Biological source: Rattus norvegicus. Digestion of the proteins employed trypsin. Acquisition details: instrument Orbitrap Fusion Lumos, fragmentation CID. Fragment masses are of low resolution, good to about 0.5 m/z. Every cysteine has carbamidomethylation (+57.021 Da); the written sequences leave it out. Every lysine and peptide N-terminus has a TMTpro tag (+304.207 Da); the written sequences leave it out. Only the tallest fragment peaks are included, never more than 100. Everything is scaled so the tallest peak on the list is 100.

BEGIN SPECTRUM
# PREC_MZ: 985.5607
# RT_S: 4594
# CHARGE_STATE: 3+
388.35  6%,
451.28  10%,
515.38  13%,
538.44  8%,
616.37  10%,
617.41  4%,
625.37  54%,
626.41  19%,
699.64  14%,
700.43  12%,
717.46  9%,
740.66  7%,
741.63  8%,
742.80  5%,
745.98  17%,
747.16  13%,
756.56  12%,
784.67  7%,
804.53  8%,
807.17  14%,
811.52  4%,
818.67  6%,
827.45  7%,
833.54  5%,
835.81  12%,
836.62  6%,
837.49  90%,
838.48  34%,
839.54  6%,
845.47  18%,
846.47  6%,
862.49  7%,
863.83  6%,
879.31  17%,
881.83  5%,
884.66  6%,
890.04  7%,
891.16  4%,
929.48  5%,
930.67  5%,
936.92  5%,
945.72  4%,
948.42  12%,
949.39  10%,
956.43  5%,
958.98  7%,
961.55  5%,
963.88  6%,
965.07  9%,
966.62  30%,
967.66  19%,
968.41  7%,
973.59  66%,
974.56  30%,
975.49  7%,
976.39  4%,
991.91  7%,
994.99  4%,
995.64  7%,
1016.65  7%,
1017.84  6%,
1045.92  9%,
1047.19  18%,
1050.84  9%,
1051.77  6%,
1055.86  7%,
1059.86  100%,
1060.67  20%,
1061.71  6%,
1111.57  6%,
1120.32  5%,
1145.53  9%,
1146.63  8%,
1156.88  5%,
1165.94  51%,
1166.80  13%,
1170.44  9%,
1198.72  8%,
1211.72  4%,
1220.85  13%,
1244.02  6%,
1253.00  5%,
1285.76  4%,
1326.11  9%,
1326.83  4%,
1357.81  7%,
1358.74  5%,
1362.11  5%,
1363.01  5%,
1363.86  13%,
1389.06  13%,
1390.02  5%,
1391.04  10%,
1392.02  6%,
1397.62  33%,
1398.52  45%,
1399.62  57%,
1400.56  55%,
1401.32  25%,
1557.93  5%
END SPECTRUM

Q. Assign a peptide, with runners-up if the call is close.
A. PLTTQQPQSGTLKEPDSSK
Estimated confidence: very strong

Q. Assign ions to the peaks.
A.
y1: 451.28
b2: 515.38
y2: 538.44
b3: 616.37
b3 13C: 617.41
y3: 625.37
y3 13C: 626.41
b4: 717.46
y8(2+): 756.56
y9(2+): 807.17
b5-H2O: 827.45
y10(2+): 835.81
y5: 837.49
y5 13C: 838.48
b5: 845.47
b5 13C: 846.47
y11(2+): 879.31
y6-H2O: 948.42
y6: 966.62
y6 13C: 967.66
b6: 973.59
b6 13C: 974.56
b14-H2O(2+): 1050.84
b14(2+): 1059.86
b16(2+): 1165.94
y16(2+): 1170.44
b8: 1198.72
y17(2+): 1220.85
b9: 1285.76

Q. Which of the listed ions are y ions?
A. y1, y2, y3, y5, y6, y8, y9, y10, y11, y16 and y17.